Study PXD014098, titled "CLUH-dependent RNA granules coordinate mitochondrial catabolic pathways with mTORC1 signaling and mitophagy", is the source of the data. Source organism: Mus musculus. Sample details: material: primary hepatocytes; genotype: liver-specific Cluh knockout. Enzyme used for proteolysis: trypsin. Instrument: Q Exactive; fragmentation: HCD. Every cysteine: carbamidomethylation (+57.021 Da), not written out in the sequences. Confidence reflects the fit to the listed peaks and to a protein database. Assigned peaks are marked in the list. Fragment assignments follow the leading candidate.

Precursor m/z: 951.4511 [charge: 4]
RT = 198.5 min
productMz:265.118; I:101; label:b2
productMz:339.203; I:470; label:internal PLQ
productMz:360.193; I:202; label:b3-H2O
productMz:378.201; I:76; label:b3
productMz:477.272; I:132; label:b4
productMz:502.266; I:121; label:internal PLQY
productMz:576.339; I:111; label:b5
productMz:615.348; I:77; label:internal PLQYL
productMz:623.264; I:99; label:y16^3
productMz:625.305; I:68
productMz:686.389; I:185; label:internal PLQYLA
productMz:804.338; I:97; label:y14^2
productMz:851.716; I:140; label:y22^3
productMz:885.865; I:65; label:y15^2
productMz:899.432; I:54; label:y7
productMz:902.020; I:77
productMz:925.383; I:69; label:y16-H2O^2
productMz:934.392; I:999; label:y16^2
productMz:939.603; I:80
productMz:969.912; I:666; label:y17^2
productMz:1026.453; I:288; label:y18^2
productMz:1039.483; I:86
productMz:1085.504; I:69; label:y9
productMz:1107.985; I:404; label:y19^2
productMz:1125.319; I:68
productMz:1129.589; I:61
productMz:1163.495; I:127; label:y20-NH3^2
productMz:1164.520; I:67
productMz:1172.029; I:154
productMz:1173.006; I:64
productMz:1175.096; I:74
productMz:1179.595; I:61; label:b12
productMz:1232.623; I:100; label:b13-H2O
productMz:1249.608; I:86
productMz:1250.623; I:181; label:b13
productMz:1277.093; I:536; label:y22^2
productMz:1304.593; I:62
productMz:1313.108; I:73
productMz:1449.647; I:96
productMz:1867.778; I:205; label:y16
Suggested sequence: YTIVVSATASDAAPLQYLAPYSGCSMGEYFRDNGK (strong, 90%)
Modifications: only the fixed ones | Error: +2.6 ppm | Cleavages seen: 14 of 34 | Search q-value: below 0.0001 | Species: Mus musculus | Precursor neutral mass: 3801.775 Da